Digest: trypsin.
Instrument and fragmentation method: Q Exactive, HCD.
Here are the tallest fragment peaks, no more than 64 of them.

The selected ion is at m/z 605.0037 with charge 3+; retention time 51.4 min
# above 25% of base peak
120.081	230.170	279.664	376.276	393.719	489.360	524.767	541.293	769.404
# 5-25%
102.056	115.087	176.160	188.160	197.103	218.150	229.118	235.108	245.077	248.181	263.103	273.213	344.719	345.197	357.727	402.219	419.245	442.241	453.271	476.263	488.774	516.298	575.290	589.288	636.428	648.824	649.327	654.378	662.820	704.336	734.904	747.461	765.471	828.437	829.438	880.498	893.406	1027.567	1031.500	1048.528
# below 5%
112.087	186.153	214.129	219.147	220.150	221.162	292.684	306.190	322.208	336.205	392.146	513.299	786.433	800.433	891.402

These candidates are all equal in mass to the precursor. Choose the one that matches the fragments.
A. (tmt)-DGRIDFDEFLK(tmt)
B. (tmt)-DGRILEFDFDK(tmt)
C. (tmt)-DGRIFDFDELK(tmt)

A.

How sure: 99%
Assignments: 393.719 b5^2+ | 376.276 y1 | 120.081 imm. F | 230.170 whole tag | 524.767 b7^2+ | 489.360 y2 | 279.664 b3^2+ | 541.293 b3-17 | 769.404 b5-17 | 345.197 b1 | 636.428 y3 | 765.471 y4 | 589.288 b8^2+ | 442.241 internal-GRID | 734.904 y10^2+ | 263.103 internal-DF | 654.378 b4-17 | 1027.567 y6 | 235.108 internal-DF-28 | 1048.528 b7 | 662.820 b9^2+ | 747.461 y4-18 | 102.056 imm. E | 229.118 internal-ID | 402.219 b2 | 245.077 internal-DE | 1031.500 b7-17 | 880.498 y5 | 786.433 b5 | 392.146 internal-FDE | 336.205 b4^2+ | 112.087 imm. R-17 | 214.129 internal-GR